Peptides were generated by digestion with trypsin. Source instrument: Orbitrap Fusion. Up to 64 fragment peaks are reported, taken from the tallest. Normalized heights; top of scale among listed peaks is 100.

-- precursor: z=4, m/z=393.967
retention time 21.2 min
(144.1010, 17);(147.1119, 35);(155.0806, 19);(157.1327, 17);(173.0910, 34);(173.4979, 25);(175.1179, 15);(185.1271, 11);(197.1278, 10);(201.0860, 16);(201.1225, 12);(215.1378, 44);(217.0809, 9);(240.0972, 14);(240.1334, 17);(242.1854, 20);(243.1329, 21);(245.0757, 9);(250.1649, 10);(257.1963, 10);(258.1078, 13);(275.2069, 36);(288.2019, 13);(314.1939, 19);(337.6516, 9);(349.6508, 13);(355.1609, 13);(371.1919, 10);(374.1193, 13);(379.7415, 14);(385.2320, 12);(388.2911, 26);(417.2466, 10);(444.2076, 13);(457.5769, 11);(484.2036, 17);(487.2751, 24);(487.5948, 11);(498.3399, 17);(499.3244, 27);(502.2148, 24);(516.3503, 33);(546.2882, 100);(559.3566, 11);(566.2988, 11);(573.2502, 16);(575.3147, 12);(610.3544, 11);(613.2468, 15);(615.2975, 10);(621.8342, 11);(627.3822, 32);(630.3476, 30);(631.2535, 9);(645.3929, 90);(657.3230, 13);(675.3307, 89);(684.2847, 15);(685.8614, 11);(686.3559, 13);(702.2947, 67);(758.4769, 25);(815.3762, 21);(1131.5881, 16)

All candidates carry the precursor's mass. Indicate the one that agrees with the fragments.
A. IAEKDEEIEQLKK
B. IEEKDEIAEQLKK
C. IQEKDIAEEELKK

It is A, IAEKDEEIEQLKK.

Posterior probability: 99%
Assigned peaks: 147.1119 y1 | 275.2069 y2 | 388.2911 y3 | 516.3503 y4 | 645.3929 y5 | 758.4769 y6 | 379.7415 y6^2+ | 1131.5881 y9 | 566.2988 y9^2+ | 630.3476 y10^2+ | 185.1271 b2 | 815.3762 b7 | 257.1963 y2-H2O | 498.3399 y4-H2O | 499.3244 y4-NH3 | 250.1649 y4-NH3^2+ | 627.3822 y5-H2O | 314.1939 y5-H2O^2+ | 621.8342 y10-NH3^2+ | 685.8614 y11-H2O^2+ | 686.3559 y11-NH3^2+ | 157.1327 a2 | 371.1919 internal IEQ | 374.1193 internal DEE | 444.2076 internal AEKD | 502.2148 internal EKDE